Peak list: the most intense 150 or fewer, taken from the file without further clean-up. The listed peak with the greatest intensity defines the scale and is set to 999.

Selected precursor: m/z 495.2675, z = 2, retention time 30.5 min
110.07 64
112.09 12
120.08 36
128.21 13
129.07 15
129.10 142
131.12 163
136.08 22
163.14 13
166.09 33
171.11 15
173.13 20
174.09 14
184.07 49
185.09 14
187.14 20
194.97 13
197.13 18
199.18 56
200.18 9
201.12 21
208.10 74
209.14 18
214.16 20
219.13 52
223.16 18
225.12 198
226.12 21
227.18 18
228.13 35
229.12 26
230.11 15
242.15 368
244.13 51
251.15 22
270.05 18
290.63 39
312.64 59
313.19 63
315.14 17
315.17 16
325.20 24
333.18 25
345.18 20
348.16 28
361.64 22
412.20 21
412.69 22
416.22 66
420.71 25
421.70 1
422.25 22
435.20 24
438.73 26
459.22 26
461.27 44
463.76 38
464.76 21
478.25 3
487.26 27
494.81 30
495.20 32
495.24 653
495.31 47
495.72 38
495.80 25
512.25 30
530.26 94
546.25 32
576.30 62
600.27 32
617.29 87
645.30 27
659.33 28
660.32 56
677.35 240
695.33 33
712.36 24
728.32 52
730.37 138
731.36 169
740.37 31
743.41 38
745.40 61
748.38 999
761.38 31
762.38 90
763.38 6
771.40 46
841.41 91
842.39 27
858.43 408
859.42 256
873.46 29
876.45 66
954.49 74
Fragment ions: 201.12 y2-H2O, 214.16 a2, 219.13 y2, 225.12 b2-NH3, 242.15 b2, 244.13 DK internal, 313.19 b3, 315.17 y3-H2O, 333.18 y3, 345.18 TDK internal, 416.22 ATDK internal, 420.71 b8-H2O++, 438.73 y8++, 459.22 TDKN internal, 461.27 y4, 576.30 y5, 659.33 y6-H2O, 660.32 y6-NH3, 677.35 y6, 730.37 y7-H2O, 731.36 y7-NH3, 743.41 a7, 748.38 y7, 771.40 b7, 841.41 b8-NH3, 858.43 b8, 859.42 y8-NH3, 876.45 y8
Top hit: LQATDKNSL (confidence 0.99)
Modified residues: none | Formula: C41H72N12O16 | Monoisotopic mass: 988.5189 Da | Mass error: +1.5 ppm | Share of listed intensity explained: 55% | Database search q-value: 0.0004 | Protein's organism: Homo sapiens | Stretches of unproven order: none

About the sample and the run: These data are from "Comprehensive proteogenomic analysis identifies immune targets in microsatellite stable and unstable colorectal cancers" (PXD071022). The sample was obtained from Homo sapiens. Sample details: material: primary tumor tissue (colon); clinical group: colorectal adenocarcinoma; extract: HLA class I peptides (W6/32 immunoprecipitation). The peptides under study were measured in the absence of a protease digestion step. Which instrument? Orbitrap Ascend.